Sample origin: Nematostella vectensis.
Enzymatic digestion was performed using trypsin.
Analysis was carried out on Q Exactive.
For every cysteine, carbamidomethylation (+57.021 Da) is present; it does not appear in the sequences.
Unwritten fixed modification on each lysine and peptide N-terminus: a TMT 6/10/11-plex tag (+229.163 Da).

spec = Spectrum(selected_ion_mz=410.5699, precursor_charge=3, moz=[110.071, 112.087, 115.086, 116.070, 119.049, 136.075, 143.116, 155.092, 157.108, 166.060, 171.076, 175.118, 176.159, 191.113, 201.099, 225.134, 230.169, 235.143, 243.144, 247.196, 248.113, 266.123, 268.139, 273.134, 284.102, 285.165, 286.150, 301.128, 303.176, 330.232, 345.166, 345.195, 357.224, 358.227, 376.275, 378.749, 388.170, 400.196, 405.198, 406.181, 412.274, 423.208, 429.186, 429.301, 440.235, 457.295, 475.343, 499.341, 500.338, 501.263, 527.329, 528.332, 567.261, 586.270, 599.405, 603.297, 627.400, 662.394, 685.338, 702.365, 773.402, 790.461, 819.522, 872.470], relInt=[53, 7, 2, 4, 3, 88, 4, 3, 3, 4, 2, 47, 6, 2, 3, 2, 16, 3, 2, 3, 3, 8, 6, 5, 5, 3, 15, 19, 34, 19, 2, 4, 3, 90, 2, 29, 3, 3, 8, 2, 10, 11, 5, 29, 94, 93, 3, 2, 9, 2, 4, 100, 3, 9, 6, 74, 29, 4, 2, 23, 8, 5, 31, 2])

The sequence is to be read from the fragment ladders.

With a charge of 3+, the precursor at m/z 410.5699 amounts to 1228.688 Da as a neutral molecule.

The y series goes from the C-terminus, and its starting value is water plus a proton (19.018):
y1 175.118: +156.100 = R
y2 303.176: +128.058 = Q
y3 440.235: +137.059 = H
y4 603.297: +163.062 = Y
y5 702.365: +99.068 = V
y6 773.402: +71.037 = A
y7 872.470: +99.068 = V
The gap from the last y ion to the whole peptide (MH+) is 357.23, which corresponds to Q with the terminal +229.16

Beginning at a proton (1.007), read the b ions from the N-terminus:
b1 358.227: +357.220 = Q with the terminal +229.16
b2 457.295: +99.068 = V
b3 528.332: +71.037 = A
b4 627.400: +99.068 = V
b5 790.461: +163.061 = Y
Step from the final b ion to the whole peptide (MH+ - H2O): 421.22 = unidentified residues

The matching sequence is QVAVYHQR, which has a calculated mass of 1228.688 Da.

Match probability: 99%
Fragment matches: 110.071 immonium H; 112.087 immonium R-NH3; 136.075 immonium Y; 157.108 y1-H2O; 175.118 y1; 230.169 cleaved tag; 266.123 internal HQ; 273.134 internal YH-CO; 285.165 y2-H2O; 286.150 y2-NH3; 301.128 internal YH; 303.176 y2; 330.232 a1; 358.227 b1; 400.196 internal VYH; 423.208 y3-NH3; 429.186 internal YHQ; 429.301 a2; 440.235 y3; 457.295 b2; 500.338 a3; 528.332 b3; 586.270 y4-NH3; 599.405 a4; 603.297 y4; 627.400 b4; 685.338 y5-NH3; 702.365 y5; 773.402 y6; 790.461 b5; 872.470 y7